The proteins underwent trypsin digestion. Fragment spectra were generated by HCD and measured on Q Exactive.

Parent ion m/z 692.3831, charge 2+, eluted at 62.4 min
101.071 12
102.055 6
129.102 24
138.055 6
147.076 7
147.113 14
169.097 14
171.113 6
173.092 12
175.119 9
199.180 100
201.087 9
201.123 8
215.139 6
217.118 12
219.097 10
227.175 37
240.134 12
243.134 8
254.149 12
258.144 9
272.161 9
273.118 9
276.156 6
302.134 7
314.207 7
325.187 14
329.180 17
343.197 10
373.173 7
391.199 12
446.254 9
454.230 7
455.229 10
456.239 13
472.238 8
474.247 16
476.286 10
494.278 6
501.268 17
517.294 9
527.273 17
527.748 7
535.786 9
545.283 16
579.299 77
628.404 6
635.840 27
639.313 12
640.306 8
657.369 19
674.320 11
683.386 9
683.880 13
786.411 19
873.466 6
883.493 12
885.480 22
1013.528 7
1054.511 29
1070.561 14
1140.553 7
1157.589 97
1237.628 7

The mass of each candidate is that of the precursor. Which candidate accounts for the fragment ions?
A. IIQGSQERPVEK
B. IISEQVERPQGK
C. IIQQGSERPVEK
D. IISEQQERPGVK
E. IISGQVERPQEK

Chosen: E (IISGQVERPQEK). Matching the b and y ions to the spectrum gives 7 for A, 8 for B, 6 for C, 9 for D and 15 for E.

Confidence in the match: 0.99
Annotation:
imm(Q) 101.071
imm(E) 102.055
y1-H2O 129.102
y1 147.113
a2 199.180
internal-IS 201.123
b2 227.175
y2-H2O 258.144
internal-SGQ 273.118
y2 276.156
b3 314.207
y4 501.268
y9-NH3²⁺ 527.273
y9²⁺ 535.786
y10²⁺ 579.299
y11²⁺ 635.840
y5 657.369
prec-H2O²⁺ 683.386
y6 786.411
b8 883.493
y7 885.480
y8 1013.528
y9 1070.561
y10-NH3 1140.553
y10 1157.589